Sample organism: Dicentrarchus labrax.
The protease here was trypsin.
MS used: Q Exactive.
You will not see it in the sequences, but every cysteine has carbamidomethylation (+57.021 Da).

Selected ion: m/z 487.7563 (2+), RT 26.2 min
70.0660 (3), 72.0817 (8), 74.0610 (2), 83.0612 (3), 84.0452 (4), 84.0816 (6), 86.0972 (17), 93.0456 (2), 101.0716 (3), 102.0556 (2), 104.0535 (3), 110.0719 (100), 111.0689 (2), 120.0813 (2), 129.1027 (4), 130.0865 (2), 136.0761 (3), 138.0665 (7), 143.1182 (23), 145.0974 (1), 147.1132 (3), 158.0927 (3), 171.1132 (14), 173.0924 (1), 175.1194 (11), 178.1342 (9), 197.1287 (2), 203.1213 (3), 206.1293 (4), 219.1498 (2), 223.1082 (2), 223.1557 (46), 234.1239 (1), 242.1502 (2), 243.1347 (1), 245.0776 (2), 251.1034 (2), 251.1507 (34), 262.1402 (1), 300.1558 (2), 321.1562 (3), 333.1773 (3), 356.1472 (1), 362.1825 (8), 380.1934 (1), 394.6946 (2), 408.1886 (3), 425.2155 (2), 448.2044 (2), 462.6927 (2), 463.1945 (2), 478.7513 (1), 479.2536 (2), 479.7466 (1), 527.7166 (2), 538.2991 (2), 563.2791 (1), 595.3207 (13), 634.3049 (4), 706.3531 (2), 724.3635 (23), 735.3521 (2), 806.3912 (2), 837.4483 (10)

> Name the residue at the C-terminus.
That is arginine (R).

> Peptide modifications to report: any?
No modifications to list.

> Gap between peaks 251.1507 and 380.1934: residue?
Observed 129.0427, residue mass 129.0426, matched to glutamate (E).

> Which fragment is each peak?
| m/z | ion |
|---|---|
| 110.0719 | H immonium |
| 223.1557 | a2 |
| 251.1507 | b2 |
| 724.3635 | y6 |
| 143.1182 | GI-CO internal |
| 86.0972 | L/I immonium |
| 171.1132 | GI internal |
| 595.3207 | y5 |
| 175.1194 | y1 |
| 837.4483 | y7 |
| 362.1825 | b3-H2O |
| 84.0452 | E-H2O immonium |
| 321.1562 | y2-NH3 |
| 158.0927 | y1-NH3 |
| 136.0761 | Y immonium |
| 408.1886 | y3-NH3 |
| 425.2155 | y3 |
| 300.1558 | LEG internal |
| 223.1082 | SY-CO internal |
| 706.3531 | y6-H2O |
| 538.2991 | y4 |
| 102.0556 | E immonium |
| 479.2536 | precursor-H2O^2+ isotope |
| 251.1034 | SY internal |
| 380.1934 | b3 |
| 478.7513 | precursor-H2O^2+ |
| 243.1347 | LE internal |

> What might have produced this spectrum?
HLEGISYR
Reliability: 0.99